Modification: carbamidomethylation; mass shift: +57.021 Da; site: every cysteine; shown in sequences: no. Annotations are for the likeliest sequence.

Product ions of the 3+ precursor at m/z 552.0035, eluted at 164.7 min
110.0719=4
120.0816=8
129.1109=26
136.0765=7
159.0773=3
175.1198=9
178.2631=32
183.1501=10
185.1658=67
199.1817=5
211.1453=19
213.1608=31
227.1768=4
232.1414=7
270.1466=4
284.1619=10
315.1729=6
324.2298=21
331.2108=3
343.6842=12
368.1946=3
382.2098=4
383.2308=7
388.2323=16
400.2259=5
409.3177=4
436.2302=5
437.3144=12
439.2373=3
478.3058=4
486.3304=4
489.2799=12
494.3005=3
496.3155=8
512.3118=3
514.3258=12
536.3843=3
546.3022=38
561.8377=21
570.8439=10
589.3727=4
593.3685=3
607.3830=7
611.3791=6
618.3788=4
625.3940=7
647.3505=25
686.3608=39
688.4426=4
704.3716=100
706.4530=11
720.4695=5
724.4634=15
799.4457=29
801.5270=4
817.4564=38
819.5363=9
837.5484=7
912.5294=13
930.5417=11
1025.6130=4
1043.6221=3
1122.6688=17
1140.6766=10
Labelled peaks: {"y8": 704.3716, "a2": 185.1658, "y8-H2O": 686.3608, "y6": 546.3022, "y9": 817.4564, "b2": 213.1608, "y9-H2O": 799.4457, "y7": 647.3505, "y12-H2O 2+": 561.8377, "int LPL": 324.2298, "int LP": 211.1453, "y12-H2O": 1122.6688, "y4": 388.2323, "b7": 724.4634, "y10-H2O": 912.5294, "y5": 489.2799, "b5": 514.3258, "int LPLL": 437.3144, "y8-H2O 2+": 343.6842, "b7-H2O": 706.4530, "y10": 930.5417, "int LP-CO": 183.1501, "y12": 1140.6766, "y12 2+": 570.8439, "b8-H2O": 819.5363, "y1": 175.1198, "b5-H2O": 496.3155, "y2": 232.1414, "b8": 837.5484, "b4-H2O": 383.2308, "y7-H2O 2+": 315.1729, "b6": 611.3791, "y9-H2O 2+": 400.2259, "int LL-CO": 199.1817, "y11-H2O": 1025.6130, "a5": 486.3304, "int LL": 227.1768, "y13-H2O 2+": 618.3788, "b6-H2O": 593.3685, "y3": 331.2108, "int GT": 159.0773, "y11": 1043.6221}
Putative peptide: LVSTLPLLLGTGTGVGR
Posterior probability: 99%
Elemental formula: C74H132N20O22
Monoisotopic mass: 1652.9825 Da
Share of listed intensity explained: 82%
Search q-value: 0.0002
Organism: Rhizobium etli
Neutral mass: 1652.989 Da

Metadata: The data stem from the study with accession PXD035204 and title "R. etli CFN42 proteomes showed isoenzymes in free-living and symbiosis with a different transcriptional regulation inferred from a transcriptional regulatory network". The analysed material came from Rhizobium etli CFN 42. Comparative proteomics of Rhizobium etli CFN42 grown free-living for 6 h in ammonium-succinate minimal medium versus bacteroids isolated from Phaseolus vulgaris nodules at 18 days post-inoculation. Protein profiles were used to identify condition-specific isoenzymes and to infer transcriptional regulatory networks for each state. Sample details: strain: CFN42; material: bacteroids from root nodules; setting: symbiosis with Phaseolus vulgaris; time: 18 days post-inoculation. The enzyme used for digestion was trypsin. Fragmentation by HCD; spectra measured on LTQ.